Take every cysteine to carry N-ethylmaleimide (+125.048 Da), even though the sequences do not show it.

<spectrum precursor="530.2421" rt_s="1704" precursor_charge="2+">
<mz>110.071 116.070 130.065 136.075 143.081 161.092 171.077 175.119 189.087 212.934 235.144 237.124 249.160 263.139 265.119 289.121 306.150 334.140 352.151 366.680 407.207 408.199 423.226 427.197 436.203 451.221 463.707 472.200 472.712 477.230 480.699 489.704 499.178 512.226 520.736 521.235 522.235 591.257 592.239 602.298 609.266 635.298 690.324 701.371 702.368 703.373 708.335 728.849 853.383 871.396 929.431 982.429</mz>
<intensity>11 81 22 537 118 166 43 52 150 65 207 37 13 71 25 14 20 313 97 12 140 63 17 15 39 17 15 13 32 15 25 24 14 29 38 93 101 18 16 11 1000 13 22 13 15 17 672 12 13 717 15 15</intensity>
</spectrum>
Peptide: STYVSDTMR (prob. 99%)
Mods: none | Precursor error: -0.6 ppm | Bonds covered: 6 of 8 | Residues the ladder does not order: S1-T2, T7-M8
Labelled peaks:
175.119 y1
407.207 y3
522.235 y4
609.266 y5
708.335 y6
871.396 y7
436.203 y7²⁺
189.087 b2
352.151 b3
451.221 b4
591.257 y5-H2O
592.239 y5-NH3
690.324 y6-H2O
853.383 y7-H2O
427.197 y7-H2O²⁺
171.077 b2-H2O
334.140 b3-H2O
161.092 a2
423.226 a4
521.235 parent-H2O²⁺
235.144 int(YV-CO)
237.124 int(TY-CO)
263.139 int(YV)
265.119 int(TY)
136.075 imm. Y

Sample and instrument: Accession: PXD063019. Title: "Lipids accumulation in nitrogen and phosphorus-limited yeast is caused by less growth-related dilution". The study's record names Yarrowia lipolytica and Rhodotorula toruloides. Recorded for this sample: strain: IFO0880; material: cells; method: label-free data-dependent acquisition, Orbitrap Fusion Lumos. The proteins were cleaved with trypsin. Peptide fragmentation: HCD.